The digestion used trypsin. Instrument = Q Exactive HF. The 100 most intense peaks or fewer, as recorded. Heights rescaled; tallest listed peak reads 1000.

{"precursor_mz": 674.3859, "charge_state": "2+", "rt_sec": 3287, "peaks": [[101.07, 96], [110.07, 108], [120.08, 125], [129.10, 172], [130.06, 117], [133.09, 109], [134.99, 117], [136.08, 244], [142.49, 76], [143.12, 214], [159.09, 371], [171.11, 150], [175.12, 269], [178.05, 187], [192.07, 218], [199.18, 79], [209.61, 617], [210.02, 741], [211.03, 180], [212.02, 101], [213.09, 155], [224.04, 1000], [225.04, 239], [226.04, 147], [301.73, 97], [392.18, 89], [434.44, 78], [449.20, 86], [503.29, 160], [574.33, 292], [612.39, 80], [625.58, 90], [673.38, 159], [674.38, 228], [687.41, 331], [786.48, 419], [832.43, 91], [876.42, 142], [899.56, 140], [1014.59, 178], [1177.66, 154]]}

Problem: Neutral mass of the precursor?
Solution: M = (m/z − 1.00728) × 2 = 1346.757 Da.

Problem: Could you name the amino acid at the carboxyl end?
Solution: It is arginine (R).

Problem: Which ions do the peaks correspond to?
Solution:
175.12 → y1 +R
503.29 → y4 +SLQ
574.33 → y5 +A
687.41 → y6 +L
786.48 → y7 +V
899.56 → y8 +I
1014.59 → y9 +D
1177.66 → y10 +Y
171.11 → b2 +AV
449.20 → b4 +YD
143.12 → a2
392.18 → internal-YDI
101.07 → imm(Q)
136.08 → imm(Y)

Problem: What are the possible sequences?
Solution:
1. AVYDIVLASLQR	99%